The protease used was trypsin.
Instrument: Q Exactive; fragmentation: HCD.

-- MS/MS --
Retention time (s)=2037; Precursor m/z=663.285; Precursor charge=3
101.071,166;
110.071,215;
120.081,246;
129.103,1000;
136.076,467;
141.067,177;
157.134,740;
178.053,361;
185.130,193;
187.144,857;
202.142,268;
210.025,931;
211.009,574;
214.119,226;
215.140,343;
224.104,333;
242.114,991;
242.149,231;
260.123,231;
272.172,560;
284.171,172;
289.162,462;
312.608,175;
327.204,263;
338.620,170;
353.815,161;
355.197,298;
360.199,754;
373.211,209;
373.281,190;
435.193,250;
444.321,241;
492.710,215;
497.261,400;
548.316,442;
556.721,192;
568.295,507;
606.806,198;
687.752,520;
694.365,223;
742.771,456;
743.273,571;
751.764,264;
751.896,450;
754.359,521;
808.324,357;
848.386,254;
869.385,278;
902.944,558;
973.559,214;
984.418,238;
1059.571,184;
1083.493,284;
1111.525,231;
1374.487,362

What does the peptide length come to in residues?
It contains 19 residues.

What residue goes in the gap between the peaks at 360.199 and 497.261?
Gap 137.062: histidine (H), residue mass 137.059.

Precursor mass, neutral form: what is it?
From (m/z − 1.00728) × 3 we get 1986.833 Da.

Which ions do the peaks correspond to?
y3: 289.16
y4: 360.20
y5: 497.26
y6: 568.30
y8: 754.36
y9: 869.39
y9²⁺: 435.19
y10: 984.42
y10²⁺: 492.71
y13: 1374.49
y13²⁺: 687.75
y15²⁺: 808.32
b3: 260.12
b4: 373.21
y14-H2O²⁺: 742.77
y14-NH3²⁺: 743.27
b2-H2O: 141.07
b3-H2O: 242.11
b4-H2O: 355.20
imm(Q): 101.07
imm(H): 110.07

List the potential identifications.
GTTILQDC[+57.0215]DDDGEAHAGGR
Estimated confidence: 99%

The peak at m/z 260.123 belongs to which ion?
mz=260.123; ion=b3; description=the first 3 residues (GTT), charge 1+